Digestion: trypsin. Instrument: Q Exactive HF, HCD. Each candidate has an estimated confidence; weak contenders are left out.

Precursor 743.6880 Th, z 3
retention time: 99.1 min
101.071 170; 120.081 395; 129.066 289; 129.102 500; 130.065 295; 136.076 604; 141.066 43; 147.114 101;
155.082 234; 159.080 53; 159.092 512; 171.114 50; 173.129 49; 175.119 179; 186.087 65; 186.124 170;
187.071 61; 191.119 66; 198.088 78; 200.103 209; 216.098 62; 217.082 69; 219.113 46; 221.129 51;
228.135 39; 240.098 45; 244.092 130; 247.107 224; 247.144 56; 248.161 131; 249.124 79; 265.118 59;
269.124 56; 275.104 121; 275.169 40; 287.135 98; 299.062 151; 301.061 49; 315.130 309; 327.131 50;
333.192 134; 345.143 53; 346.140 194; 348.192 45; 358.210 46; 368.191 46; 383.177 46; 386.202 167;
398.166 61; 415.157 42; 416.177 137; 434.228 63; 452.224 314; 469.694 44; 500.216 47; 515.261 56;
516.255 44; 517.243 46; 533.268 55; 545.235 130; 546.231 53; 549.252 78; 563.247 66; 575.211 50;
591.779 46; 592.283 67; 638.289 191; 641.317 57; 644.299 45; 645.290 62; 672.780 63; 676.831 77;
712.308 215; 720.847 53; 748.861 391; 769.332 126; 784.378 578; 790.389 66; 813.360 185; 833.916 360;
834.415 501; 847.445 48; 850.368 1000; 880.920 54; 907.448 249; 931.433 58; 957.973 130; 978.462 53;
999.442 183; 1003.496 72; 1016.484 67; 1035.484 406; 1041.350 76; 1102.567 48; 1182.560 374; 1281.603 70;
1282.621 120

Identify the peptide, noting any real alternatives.
AGADTFVAGSAVFGKPDADGGYR
How sure: 0.99
Also possible: none

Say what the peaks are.
y1 (175.119) | y4 (452.224) | y6 (638.289) | y8 (850.368) | y9 (978.462) | y10 (1035.484) | y11 (1182.560) | y11²⁺ (591.779) | y12²⁺ (641.317) | y13²⁺ (676.831) | y15²⁺ (748.861) | y16²⁺ (784.378) | y17²⁺ (833.916) | y18²⁺ (907.448) | y19²⁺ (957.973) | b2 (129.066) | b3 (200.103) | b4 (315.130) | b5 (416.177) | b6 (563.247) | b5-H2O (398.166) | b6-H2O (545.235) | b7-H2O (644.299) | b19-NH3²⁺ (880.920) | a2 (101.071) | a4 (287.135) | internal VA (171.114) | internal GK (186.124) | internal AD (187.071) | internal AGS-H2O (198.088) | internal AGS (216.098) | internal DT (217.082) | internal TF-CO (221.129) | internal VAG (228.135) | internal GAD (244.092) | internal FV (247.144) | internal TF (249.124) | internal FGK (333.192) | internal GADT (345.143) | internal TFV (348.192) | immonium F (120.081) | immonium Y (136.076) | y11²⁺ 13C (592.283) | y17²⁺ 13C (834.415)

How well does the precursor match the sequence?
Referenced to the computed m/z of 743.6905, the error is -3.4 ppm.

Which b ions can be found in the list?
b2, b3, b4, b5 and b6.

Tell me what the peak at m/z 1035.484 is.
Peak m/z 1035.484 -> y10: the last 10 residues (GKPDADGGYR), charge 1+.